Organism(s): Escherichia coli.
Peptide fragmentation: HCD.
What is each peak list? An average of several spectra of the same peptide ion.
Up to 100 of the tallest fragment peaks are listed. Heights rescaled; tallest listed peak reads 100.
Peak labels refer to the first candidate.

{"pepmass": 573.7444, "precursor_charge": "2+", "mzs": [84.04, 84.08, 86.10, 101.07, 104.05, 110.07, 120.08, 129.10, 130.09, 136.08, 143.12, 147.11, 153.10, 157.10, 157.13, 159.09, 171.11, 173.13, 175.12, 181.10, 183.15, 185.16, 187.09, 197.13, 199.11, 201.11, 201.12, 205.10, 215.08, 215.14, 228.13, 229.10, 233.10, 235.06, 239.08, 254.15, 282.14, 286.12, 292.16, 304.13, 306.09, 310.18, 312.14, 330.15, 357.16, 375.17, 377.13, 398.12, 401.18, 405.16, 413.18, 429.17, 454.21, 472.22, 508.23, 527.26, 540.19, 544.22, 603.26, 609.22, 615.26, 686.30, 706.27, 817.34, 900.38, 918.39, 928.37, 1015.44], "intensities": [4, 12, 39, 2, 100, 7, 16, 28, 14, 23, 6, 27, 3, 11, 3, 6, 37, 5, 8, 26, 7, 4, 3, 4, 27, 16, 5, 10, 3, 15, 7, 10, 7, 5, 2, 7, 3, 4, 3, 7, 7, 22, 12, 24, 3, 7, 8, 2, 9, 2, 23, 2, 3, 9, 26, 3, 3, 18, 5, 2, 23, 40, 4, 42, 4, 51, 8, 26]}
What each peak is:
mz,ion
147.11,y1
310.18,y2
413.18,y3
544.22,y4
615.26,y5
686.30,y6
817.34,y7
918.39,y8
1015.44,y9
508.23,y9++
229.10,b2
330.15,b3
603.26,b6
129.10,y1-H2O
130.09,y1-NH3
292.16,y2-H2O
900.38,y8-H2O
312.14,b3-H2O
201.11,a2
171.11,internal PT-CO
181.10,internal PT-H2O
199.11,internal PT
205.10,internal TM-CO
215.08,internal TM-H2O
233.10,internal TM
235.06,internal MC
286.12,internal TMA-H2O
304.13,internal TMA
306.09,internal AMC
375.17,internal TMAA
377.13,internal AAMC
398.12,internal MCY
401.18,internal PTMA
405.16,internal MAAM
472.22,internal PTMAA
84.08,immonium K-NH3
104.05,immonium M
136.08,immonium Y
Possible identities: {"MPTMAAMCYK": "very strong"}
Mods: none
Elemental formula: C48H79N11O13S4
Matched intensity: 78%
Cleavages seen: 9 of 9